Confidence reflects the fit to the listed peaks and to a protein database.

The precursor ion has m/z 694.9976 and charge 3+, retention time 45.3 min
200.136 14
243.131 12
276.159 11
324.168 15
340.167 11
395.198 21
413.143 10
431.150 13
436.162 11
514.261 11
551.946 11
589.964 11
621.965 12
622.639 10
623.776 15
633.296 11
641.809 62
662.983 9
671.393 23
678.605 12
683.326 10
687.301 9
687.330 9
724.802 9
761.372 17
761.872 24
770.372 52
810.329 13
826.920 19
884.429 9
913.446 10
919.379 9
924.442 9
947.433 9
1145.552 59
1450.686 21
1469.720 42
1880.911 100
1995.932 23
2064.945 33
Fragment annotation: int. ASVH (395.198), b5-H2O (413.143), b5 (431.150), y10-NH3++ (633.296), y10++ (641.809), y5 (671.393), y13-H2O++ (761.372), y13-NH3++ (761.872), y13++ (770.372), y14++ (826.920), y9 (1145.552), y12-H2O (1450.686), y17 (1880.911), y18 (1995.932)
Proposed peptide: SDGGNLASVHSEEEHVFLR
Chance of being right: 0.90
Alternative assignments: n/a
Elemental formula: C88H135N27O32; Intensity explained: 57%; Bond coverage: 7 of 18; Precursor neutral mass: 2081.971 Da; Residues the ladder does not order: G3-N5, A7-V9, S11-E14, H15-R19

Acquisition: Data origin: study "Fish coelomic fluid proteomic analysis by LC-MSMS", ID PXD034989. The digesting enzyme was trypsin. The mass spectrometer used for acquisition was timsTOF Pro.